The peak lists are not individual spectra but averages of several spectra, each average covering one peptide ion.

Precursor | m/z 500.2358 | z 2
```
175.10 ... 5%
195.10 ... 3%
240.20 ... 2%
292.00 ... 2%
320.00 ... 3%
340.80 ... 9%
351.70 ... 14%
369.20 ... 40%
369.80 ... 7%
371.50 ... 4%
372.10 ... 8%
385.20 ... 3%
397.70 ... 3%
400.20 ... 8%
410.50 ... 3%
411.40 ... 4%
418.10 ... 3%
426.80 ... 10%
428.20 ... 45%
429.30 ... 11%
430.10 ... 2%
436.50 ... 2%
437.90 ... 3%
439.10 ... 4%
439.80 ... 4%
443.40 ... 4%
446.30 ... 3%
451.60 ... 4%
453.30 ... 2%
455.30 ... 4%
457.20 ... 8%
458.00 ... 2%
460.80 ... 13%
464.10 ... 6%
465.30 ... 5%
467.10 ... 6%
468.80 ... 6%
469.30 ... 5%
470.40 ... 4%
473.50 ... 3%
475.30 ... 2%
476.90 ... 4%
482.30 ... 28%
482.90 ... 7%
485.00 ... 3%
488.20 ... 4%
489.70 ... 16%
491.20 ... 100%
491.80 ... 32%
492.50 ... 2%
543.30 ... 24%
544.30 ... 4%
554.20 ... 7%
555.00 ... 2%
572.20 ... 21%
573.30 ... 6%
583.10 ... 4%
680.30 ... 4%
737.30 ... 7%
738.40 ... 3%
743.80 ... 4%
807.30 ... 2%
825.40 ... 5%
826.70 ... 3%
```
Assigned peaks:
491.20,prec-H2O 2+
428.20,y4
369.20,y7 2+
543.30,y5
572.20,b5
429.30,y4 iso1
426.80,y8 2+
340.80,y6 2+
457.20,b4
737.30,y7
554.20,b5-H2O
573.30,b5 iso1
825.40,b8
175.10,y1
439.10,b4-H2O
680.30,y6
738.40,y7 iso1
807.30,b8-H2O
Candidate: FDGHDGPVR (confidence 0.99)
Modified residues: none
Molecular formula: C43H62N14O14
Monoisotopic mass: 998.4570 Da
Explained intensity: 54%
Cleavages seen: 6 of 8
Protein: Putative coatomer subunit alpha (SPBPJ4664.04, Q96WV5)
Species: Schizosaccharomyces pombe
Order not fixed by the main ion series: G6-V8

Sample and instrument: The sample under study is from Schizosaccharomyces pombe. The experiment used CID for fragmentation. Low-resolution MS/MS; allow 0.5 m/z on fragment masses.